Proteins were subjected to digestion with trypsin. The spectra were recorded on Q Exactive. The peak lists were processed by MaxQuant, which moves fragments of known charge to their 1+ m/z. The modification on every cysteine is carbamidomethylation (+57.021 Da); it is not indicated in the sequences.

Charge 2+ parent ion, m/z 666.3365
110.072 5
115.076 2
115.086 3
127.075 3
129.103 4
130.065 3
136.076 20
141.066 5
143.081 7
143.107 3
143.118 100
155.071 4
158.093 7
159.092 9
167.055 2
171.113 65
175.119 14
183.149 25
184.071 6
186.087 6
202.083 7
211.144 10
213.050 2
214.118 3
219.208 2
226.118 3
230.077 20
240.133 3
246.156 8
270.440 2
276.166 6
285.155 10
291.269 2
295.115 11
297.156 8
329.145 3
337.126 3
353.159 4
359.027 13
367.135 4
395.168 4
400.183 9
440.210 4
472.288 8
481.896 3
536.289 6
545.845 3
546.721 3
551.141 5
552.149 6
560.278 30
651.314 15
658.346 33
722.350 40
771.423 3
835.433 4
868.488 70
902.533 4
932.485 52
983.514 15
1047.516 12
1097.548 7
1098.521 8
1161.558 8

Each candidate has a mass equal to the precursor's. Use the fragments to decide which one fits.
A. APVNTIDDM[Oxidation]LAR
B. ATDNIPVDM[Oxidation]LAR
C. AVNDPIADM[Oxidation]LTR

Answer: C, AVNDPIADM[Oxidation]LTR. b and y ions matched: 2 for A, 2 for B and 12 for C.

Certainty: 99%
Peak identities:
- a2, 143.118
- y8-CH4SO, 868.488
- b2, 171.113
- y8, 932.485
- y6, 722.350
- internal PI-CO, 183.149
- internal ND, 230.077
- y9-CH4SO, 983.514
- y5, 651.314
- y1, 175.119
- y9, 1047.516
- internal PI, 211.144
- b3, 285.155
- b4, 400.183
- y4-CH4SO, 472.288
- y10, 1161.558
- internal ND-CO, 202.083
- y1-NH3, 158.093
- y2, 276.166
- y4, 536.289
- y7, 835.433
- internal NDPI, 440.210
- internal VN, 214.118
- internal VND, 329.145